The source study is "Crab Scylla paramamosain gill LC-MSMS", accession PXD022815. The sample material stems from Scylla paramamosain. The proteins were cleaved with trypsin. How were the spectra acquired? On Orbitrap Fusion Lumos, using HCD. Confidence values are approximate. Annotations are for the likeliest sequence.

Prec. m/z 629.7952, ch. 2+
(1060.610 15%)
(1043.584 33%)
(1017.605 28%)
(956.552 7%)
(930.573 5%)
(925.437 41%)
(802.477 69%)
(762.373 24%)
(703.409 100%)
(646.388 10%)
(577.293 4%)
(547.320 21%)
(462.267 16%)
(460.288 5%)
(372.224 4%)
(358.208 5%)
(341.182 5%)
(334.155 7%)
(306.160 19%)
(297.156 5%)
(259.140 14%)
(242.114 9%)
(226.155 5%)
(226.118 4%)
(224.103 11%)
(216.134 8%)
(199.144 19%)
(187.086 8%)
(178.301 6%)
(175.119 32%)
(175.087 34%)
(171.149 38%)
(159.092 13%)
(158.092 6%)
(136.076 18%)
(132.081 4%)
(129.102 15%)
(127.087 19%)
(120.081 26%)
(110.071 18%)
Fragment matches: y1 +R at 175.119 | y4 +STV at 462.267 | y5 +D at 577.293 | y7 +GQ at 762.373 | y8 +Y at 925.437 | b2 +FW at 334.155 | y1-NH3 at 158.092 | y3-NH3 at 358.208 | a2 at 306.160 | F immonium at 120.081 | Y immonium at 136.076 | W immonium at 159.092
Match: FWYGQDSTVR (firm, 99%)
Modified residues: none | Monoisotopic mass: 1257.5778 Da | Intensity explained: 29% | Bond coverage: 5 of 9 | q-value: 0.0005 | Organism: Scylla paramamosain | Measured neutral mass: 1257.576 Da